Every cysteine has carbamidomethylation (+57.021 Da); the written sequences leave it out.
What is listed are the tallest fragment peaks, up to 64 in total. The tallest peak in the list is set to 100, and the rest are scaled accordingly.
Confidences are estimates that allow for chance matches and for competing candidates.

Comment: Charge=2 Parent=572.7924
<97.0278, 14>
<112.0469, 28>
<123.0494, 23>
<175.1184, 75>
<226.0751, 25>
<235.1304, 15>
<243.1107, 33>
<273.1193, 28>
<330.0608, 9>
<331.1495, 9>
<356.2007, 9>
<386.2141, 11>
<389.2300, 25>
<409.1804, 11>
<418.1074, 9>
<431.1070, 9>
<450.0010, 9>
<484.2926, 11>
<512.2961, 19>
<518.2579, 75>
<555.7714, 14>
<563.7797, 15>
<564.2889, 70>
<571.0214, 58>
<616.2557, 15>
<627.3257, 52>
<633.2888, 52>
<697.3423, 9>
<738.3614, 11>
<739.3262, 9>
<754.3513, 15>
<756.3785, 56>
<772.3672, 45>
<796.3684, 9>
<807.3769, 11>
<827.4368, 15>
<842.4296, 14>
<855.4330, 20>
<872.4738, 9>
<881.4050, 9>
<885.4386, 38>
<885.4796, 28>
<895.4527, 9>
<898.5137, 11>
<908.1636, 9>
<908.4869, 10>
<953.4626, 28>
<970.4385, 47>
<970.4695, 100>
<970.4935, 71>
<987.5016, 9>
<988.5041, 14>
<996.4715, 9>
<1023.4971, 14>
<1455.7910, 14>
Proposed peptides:
1. NQLRDEVDR [very high]
Modifications: none
Calculated monoisotopic mass: 1143.5632 Da
Matched intensity: 53%
Protein's organism: Escherichia coli
Residues the ladder does not order: N1-Q2
Annotated peaks:
<97.0278, 14> ?
<112.0469, 28> ?
<123.0494, 23> ?
<175.1184, 75> y1
<226.0751, 25> ?
<235.1304, 15> ?
<243.1107, 33> b2
<273.1193, 28> y2-NH3
<330.0608, 9> ?
<331.1495, 9> ?
<356.2007, 9> b3
<386.2141, 11> ?
<389.2300, 25> ?
<409.1804, 11> ?
<418.1074, 9> ?
<431.1070, 9> ?
<450.0010, 9> ?
<484.2926, 11> ?
<512.2961, 19> b4
<518.2579, 75> y4
<555.7714, 14> ?
<563.7797, 15> precursor-H2O^2
<564.2889, 70> precursor-NH3^2
<571.0214, 58> ?
<616.2557, 15> y5-NH3
<627.3257, 52> b5
<633.2888, 52> y5
<697.3423, 9> ?
<738.3614, 11> b6-H2O
<739.3262, 9> b6-NH3
<754.3513, 15> ?
<756.3785, 56> b6
<772.3672, 45> y6-NH3
<796.3684, 9> ?
<807.3769, 11> ?
<827.4368, 15> ?
<842.4296, 14> ?
<855.4330, 20> b7
<872.4738, 9> ?
<881.4050, 9> ?
<885.4386, 38> y7-NH3
<885.4796, 28> ?
<895.4527, 9> ?
<898.5137, 11> ?
<908.1636, 9> ?
<908.4869, 10> ?
<953.4626, 28> ?
<970.4385, 47> ?
<970.4695, 100> b8
<970.4935, 71> ?
<987.5016, 9> ?
<988.5041, 14> ?
<996.4715, 9> ?
<1023.4971, 14> ?
<1455.7910, 14> ?

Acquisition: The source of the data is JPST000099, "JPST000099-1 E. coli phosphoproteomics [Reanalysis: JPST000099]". The analysed material came from Escherichia coli. The sample: extract: phosphopeptide enrichment. The enzyme used for digestion was trypsin. Spectra were acquired on TripleTOF 5600.